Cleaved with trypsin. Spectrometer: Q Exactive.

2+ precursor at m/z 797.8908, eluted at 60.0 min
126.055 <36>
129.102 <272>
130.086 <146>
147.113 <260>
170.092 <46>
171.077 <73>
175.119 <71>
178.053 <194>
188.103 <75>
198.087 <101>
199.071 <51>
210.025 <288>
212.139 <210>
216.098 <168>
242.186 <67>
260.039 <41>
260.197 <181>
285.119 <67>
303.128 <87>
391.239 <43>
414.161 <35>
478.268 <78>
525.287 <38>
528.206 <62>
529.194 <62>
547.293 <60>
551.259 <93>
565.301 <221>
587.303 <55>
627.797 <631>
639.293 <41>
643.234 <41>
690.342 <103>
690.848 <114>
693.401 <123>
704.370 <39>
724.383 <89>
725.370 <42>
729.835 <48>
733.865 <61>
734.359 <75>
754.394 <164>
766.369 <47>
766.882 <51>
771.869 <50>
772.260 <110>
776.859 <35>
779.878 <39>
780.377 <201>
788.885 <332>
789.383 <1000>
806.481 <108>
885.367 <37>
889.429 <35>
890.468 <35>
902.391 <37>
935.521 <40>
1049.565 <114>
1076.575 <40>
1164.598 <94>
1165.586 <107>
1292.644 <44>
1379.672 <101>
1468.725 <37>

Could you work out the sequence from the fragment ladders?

For the precursor at m/z 797.8908 in charge state 2+, the neutral mass is 1593.767 Da.

Reading from the C-terminal end, the y series starts at water plus a proton (19.018):
y1 147.113: +128.095 = K
y2 260.197: +113.084 = L/I
y3 391.239: +131.042 = M
y4 478.268: +87.029 = S
y5 565.301: +87.033 = S
y6 693.401: +128.100 = K
y7 806.481: +113.080 = L/I
y8 935.521: +129.040 = E
y9 1049.565: +114.044 = N
y10 1164.598: +115.033 = D
y11 1292.644: +128.046 = Q
y12 1379.672: +87.028 = S
Whole peptide (MH+) minus the last y ion: 215.10 = maybe N + T, or Q + S; order not shown

The b ions, taken from the N-terminus, build up from a proton (1.007):
b2 216.098: +215.091 = maybe N + T, or Q + S; order not shown
b3 303.128: +87.030 = S
b ion 902.391: +599.263 = an unresolved gap

That gives [215.091 Da]SQDNELKSSMLK; these steps do not settle the rest. I and L are not distinguished.

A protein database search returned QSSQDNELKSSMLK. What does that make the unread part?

QS weighs 215.091, for the gap of 215.091.
The peptide's calculated mass is 1593.767 Da.

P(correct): 99%
Peak labels: y1-H2O = 129.102; y1-NH3 = 130.086; y1 = 147.113; a2 = 188.103; b2-H2O = 198.087; b2-NH3 = 199.071; b2 = 216.098; y2-H2O = 242.186; y2 = 260.197; b3-H2O = 285.119; b3 = 303.128; y3 = 391.239; b4-NH3 = 414.161; y4 = 478.268; y9^2 = 525.287; b5-H2O = 528.206; b5-NH3 = 529.194; y5-H2O = 547.293; y5 = 565.301; b6-NH3 = 643.234; y12^2 = 690.342; y12^2 iso1 = 690.848; y6 = 693.401; y13^2 = 733.865; b7-NH3 = 772.260; parent-H2O^2 = 788.885; parent-NH3^2 = 789.383; y7 = 806.481; b8-NH3 = 885.367; b8 = 902.391; y8 = 935.521; y9 = 1049.565; y10 = 1164.598; y11 = 1292.644; y12 = 1379.672